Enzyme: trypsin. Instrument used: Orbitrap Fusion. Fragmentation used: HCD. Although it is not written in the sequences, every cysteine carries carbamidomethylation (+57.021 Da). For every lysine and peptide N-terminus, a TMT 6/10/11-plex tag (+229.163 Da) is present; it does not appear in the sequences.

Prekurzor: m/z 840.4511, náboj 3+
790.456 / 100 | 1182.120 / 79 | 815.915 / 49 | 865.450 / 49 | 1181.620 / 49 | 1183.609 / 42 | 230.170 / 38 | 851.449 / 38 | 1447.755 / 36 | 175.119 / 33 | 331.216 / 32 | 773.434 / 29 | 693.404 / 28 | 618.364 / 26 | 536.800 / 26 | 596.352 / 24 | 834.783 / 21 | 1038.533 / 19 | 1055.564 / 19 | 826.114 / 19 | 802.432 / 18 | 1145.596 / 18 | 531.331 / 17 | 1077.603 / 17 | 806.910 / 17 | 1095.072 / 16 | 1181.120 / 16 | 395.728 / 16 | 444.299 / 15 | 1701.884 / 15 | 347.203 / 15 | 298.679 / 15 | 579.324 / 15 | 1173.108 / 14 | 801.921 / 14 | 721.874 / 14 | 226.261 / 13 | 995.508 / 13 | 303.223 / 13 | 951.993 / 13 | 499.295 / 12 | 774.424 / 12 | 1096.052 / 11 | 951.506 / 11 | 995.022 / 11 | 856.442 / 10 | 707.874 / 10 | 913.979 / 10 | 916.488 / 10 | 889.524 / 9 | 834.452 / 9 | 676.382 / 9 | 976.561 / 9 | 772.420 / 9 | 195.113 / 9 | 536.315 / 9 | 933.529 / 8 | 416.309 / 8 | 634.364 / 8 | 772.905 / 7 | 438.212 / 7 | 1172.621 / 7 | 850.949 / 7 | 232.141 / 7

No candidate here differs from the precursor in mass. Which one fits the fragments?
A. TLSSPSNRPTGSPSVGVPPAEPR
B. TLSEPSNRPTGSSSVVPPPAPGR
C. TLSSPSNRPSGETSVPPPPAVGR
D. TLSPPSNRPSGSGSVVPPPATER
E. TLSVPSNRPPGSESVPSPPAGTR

C, peptide TLSSPSNRPSGETSVPPPPAVGR.

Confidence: 99%
Labelled peaks: y8+ 790.456, b14++ 815.915, b15++ 865.450, cleaved tag 230.170, y15+ 1447.755, y1+ 175.119, b1+ 331.216, y8-NH3+ 773.434, y7+ 693.404, b4+ 618.364, b8++ 536.800, y6+ 596.352, precursor-NH3+++ 834.783, y21++ 1038.533, b8-NH3+ 1055.564, y16++ 802.432, b3+ 531.331, y11+ 1077.603, b14-H2O++ 806.910, b20++ 1095.072, y8++ 395.728, b2+ 444.299, y7++ 347.203, y6++ 298.679, y6-NH3+ 579.324, b22++ 1173.108, b12++ 721.874, a1+ 303.223, y5+ 499.295, y19++ 951.506, y20++ 995.022, b15-H2O++ 856.442, b16++ 913.979, b7+ 916.488, y9+ 889.524, precursor-H2O+++ 834.452, y7-NH3+ 676.382, y10+ 976.561, int. PP 195.113, a2+ 416.309, y17-NH3++ 850.949, y2+ 232.141